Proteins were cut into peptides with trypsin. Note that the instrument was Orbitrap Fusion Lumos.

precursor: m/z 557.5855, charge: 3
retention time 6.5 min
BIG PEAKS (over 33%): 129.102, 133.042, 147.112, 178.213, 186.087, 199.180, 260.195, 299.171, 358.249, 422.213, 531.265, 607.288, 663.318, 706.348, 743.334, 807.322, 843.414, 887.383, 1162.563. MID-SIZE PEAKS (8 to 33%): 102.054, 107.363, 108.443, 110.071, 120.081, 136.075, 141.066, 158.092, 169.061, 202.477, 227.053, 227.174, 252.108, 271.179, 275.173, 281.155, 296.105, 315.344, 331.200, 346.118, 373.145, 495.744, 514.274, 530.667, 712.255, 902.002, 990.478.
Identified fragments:
  147.112 y1
  275.173 y2
  607.288 y5
  706.348 y6
  843.414 y7
  422.213 y7++
  990.478 y8
  495.744 y8++
  531.265 y9++
  1162.563 y10
  663.318 y11++
  743.334 y12++
  186.087 b2
  346.118 b3
  129.102 y1-H2O
  169.061 b2-NH3
  158.092 a2
  110.071 Imm-H
  120.081 Imm-F
  133.042 Imm-C(cam)
  136.075 Imm-Y
Top hit: ANC(cam)YTAFHVTC(cam)AQK (99%)
PTMs: carbamidomethylation on C3 and carbamidomethylation on C11 | Formula: C71H107N21O22S2 | Monoisotopic mass: 1669.7341 Da | Mass error: +0.3 ppm | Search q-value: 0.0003 | Neutral mass: 1669.735 Da